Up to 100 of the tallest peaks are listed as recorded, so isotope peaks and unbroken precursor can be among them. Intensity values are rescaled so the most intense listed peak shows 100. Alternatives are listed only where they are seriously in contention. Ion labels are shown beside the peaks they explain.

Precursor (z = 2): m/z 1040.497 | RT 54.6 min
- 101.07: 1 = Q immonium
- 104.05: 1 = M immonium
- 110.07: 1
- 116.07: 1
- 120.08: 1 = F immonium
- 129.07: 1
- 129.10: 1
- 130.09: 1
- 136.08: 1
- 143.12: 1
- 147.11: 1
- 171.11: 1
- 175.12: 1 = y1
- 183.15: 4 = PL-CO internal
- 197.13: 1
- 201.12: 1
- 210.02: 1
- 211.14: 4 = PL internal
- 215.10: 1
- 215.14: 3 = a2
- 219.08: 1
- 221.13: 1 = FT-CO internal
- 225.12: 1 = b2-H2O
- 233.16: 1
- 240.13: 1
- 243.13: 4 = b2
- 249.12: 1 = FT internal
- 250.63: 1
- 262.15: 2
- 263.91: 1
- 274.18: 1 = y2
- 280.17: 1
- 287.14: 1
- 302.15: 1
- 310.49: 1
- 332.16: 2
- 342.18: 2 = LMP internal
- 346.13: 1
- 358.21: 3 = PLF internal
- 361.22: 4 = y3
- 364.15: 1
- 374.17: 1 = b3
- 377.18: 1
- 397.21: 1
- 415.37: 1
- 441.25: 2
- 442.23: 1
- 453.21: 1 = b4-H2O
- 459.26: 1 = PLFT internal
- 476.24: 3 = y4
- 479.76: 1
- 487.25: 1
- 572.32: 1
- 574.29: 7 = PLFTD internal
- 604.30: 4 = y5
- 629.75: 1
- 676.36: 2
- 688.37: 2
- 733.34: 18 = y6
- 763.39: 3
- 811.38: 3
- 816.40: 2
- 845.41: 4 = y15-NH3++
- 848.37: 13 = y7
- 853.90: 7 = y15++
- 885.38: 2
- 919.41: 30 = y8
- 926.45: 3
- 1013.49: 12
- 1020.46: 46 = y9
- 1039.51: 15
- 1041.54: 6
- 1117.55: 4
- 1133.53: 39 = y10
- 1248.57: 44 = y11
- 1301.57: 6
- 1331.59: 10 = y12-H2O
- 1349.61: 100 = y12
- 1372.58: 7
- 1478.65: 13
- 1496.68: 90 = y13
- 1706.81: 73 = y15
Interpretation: ELMPLFTDLTADEQDSVR
Probability correct: 0.99
Matched intensity: 83%; Cleavages seen: 15 of 17; From protein: TOG domain-containing protein (PPAR00522_LOCUS3830, A0A7S0Y9B7); Protein positions: 205-222; Measured neutral mass: 2078.979 Da; Stretches of unproven order: E1-L2, P4-L5

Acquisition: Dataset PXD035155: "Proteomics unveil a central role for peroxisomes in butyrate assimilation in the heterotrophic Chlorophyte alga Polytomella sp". Organism of origin: Polytomella sp. SAG 198.80. Recorded for this sample: strain: SAG 198.80; material: cells; medium: HAP medium with acetate (1 gC/L); time: exponential growth phase. The sample was digested using trypsin. Instrument used: Q Exactive HF.